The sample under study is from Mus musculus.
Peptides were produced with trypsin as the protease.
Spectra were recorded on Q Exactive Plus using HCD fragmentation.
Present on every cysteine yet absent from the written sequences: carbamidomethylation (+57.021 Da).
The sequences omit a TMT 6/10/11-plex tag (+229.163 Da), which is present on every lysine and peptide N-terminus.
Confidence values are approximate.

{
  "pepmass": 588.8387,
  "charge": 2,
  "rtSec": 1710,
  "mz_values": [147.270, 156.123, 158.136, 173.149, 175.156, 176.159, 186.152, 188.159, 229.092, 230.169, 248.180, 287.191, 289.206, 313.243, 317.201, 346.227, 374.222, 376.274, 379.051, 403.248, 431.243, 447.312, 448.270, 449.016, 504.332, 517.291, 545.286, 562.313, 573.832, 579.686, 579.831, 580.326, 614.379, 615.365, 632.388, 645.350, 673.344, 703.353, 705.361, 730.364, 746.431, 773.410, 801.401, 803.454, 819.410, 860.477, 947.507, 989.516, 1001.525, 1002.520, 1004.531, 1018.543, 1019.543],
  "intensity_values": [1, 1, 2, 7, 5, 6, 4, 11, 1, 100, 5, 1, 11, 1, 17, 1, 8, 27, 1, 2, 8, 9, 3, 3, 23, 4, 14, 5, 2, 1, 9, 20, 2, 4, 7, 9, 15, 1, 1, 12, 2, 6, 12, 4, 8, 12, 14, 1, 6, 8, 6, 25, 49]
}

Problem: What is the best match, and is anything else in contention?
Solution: SGGNQGAK [confident, 99%]

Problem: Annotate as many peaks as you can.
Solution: 229.092 internal-GGN, 230.169 whole tag, 289.206 a1, 317.201 b1, 346.227 a2, 374.222 b2, 376.274 y1, 403.248 a3, 431.243 b3, 447.312 y2, 504.332 y3, 517.291 a4, 545.286 b4, 579.831 prec-H2O²⁺, 580.326 prec-NH3²⁺, 614.379 y4-H2O, 615.365 y4-NH3, 632.388 y4, 645.350 a5, 673.344 b5, 730.364 b6, 746.431 y5, 773.410 a7, 801.401 b7, 803.454 y6, 860.477 y7

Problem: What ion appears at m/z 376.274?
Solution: The ion y1 accounts for m/z 376.274: the last residue (K), charge 1+.